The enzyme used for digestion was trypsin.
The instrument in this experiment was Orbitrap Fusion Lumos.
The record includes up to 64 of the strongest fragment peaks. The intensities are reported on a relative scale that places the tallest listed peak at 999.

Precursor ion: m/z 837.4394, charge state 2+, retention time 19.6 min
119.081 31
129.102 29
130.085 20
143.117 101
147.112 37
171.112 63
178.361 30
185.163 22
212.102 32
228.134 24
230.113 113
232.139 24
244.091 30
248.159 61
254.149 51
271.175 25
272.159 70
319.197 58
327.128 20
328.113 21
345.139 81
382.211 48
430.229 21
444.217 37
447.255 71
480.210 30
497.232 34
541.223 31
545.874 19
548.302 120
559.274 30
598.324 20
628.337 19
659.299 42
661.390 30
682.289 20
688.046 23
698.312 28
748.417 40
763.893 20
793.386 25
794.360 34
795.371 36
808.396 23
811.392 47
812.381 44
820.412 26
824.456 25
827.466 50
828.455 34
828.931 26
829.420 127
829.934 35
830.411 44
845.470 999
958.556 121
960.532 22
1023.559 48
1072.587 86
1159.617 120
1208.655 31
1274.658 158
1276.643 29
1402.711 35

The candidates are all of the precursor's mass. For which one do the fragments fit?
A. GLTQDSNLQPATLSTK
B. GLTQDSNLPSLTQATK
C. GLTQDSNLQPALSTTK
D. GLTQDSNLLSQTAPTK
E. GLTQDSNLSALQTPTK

The peptide is GLTQDSNLPSLTQATK (B). b and y ions that find a matching peak: 11 for A, 15 for B, 11 for C, 11 for D and 11 for E.

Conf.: 99%
Ion assignments:
129.102 y1-H2O
130.085 y1-NH3
143.117 a2
147.112 y1
171.112 b2
212.102 int. TQ-H2O
228.134 int. NL
230.113 int. TQ
244.091 int. QD
248.159 y2
254.149 b3-H2O
272.159 b3
319.197 y3
327.128 int. TQD-H2O
345.139 int. TQD
382.211 b4-H2O
430.229 y4-NH3
447.255 y4
497.232 b5-H2O
548.302 y5
661.390 y6
698.312 b7-H2O
748.417 y7
811.392 b8-H2O
812.381 b8-NH3
827.466 y8-H2O
828.931 precursor-NH3 2+
845.470 y8
958.556 y9
1072.587 y10
1159.617 y11
1274.658 y12
1402.711 y13